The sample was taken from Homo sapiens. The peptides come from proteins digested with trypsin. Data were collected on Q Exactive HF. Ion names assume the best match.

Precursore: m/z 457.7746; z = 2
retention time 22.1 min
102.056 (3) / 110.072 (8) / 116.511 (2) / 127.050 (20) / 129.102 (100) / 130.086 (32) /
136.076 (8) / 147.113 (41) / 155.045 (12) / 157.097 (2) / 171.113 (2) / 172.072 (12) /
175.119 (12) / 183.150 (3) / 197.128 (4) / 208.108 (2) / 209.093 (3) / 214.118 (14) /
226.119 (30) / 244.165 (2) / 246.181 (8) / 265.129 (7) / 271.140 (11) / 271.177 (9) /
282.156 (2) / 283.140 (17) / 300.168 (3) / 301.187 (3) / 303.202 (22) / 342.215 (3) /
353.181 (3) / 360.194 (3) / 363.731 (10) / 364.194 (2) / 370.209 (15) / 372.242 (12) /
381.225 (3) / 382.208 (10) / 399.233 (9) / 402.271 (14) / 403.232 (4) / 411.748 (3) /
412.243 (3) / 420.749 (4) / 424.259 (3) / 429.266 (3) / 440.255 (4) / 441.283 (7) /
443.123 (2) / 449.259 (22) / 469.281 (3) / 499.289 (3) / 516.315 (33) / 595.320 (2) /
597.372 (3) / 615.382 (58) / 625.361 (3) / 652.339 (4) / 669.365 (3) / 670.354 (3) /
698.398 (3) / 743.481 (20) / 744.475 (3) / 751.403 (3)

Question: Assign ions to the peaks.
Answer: y1+ = 147.113 | y2+ = 246.181 | y3+ = 303.202 | y4+ = 402.271 | y5+ = 516.315 | y6+ = 615.382 | y7+ = 743.481 | y7++ = 372.242 | y8++ = 429.266 | b2+ = 172.072 | b3+ = 300.168 | b4+ = 399.233 | b7+ = 669.365 | y1-H2O+ = 129.102 | y1-NH3+ = 130.086 | y5-NH3+ = 499.289 | y7-NH3++ = 363.731 | y8-NH3++ = 420.749 | b2-NH3+ = 155.045 | b3-H2O+ = 282.156 | b3-NH3+ = 283.140 | b4-H2O+ = 381.225 | b4-NH3+ = 382.208 | b6-NH3+ = 595.320 | b7-NH3+ = 652.339 | b8-NH3+ = 751.403 | parent-NH3++ = 449.259 | internal VG = 157.097 | internal VN = 214.118 | internal NVG = 271.140 | internal NKV = 342.215 | internal VNVG = 370.209 | internal KVNV = 441.283

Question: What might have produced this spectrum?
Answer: GNKVNVGVK [almost certain]